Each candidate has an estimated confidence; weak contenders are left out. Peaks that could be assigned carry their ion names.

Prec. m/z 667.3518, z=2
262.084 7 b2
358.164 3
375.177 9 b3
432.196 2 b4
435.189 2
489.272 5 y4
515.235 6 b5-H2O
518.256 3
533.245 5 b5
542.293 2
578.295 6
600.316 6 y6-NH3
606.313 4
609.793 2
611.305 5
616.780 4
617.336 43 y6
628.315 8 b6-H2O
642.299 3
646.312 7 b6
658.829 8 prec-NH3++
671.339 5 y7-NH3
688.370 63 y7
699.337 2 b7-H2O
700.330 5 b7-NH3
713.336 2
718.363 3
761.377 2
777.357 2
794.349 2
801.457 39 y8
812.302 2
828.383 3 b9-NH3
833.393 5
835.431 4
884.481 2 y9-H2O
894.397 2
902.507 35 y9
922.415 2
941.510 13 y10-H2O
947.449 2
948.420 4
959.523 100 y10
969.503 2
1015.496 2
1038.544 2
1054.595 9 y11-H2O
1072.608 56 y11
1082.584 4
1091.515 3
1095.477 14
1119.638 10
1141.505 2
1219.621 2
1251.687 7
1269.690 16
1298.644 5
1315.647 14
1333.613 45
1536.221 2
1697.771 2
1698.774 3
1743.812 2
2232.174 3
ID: NM[Oxidation]LGTLAGANSLR
Confidence in the match: 99%
Modifications: oxidation on M2
Elemental formula: C54H96N18O19S
Monoisotopic mass: 1332.6820 Da
Intensity explained: 68%
Bonds covered: 7 of 12
Organism: Homo sapiens
Stretches of unproven order: N1-M2, G8-A9, N10-R13

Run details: The sample material stems from Homo sapiens. Enzymatic digestion was performed using trypsin. The peptides were measured on timsTOF Pro 2.